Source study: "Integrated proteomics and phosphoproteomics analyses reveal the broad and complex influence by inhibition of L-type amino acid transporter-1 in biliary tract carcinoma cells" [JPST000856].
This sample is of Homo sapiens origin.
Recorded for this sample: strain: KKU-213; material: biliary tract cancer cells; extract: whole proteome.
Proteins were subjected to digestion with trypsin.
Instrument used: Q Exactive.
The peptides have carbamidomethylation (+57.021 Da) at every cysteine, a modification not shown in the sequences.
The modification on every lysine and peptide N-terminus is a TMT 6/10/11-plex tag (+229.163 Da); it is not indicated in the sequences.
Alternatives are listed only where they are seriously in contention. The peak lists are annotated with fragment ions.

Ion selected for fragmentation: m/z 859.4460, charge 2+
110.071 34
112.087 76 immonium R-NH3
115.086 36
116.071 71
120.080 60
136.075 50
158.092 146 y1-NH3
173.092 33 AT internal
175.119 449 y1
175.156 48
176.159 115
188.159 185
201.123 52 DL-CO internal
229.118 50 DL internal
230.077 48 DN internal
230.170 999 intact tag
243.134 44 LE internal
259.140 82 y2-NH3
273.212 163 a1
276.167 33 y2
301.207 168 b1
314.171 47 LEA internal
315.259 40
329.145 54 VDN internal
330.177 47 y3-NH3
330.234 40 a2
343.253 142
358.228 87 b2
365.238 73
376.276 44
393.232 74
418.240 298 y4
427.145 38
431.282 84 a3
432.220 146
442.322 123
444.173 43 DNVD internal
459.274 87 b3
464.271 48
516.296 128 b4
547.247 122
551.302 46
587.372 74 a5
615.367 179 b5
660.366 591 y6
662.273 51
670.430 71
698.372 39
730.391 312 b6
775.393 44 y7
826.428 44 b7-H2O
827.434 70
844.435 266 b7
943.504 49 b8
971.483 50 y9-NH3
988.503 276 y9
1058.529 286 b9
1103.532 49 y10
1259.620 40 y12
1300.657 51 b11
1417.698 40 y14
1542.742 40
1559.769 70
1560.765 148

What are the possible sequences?
AGTGVDNVDLEAATR 0.99

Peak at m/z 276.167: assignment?
You are looking at y2 at m/z 276.167, which corresponds to the last 2 residues (TR), charge 1+.

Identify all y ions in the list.
y1, y2, y4, y6, y7, y9, y10, y12 and y14.

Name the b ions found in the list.
b1, b2, b3, b4, b5, b6, b7, b8, b9 and b11.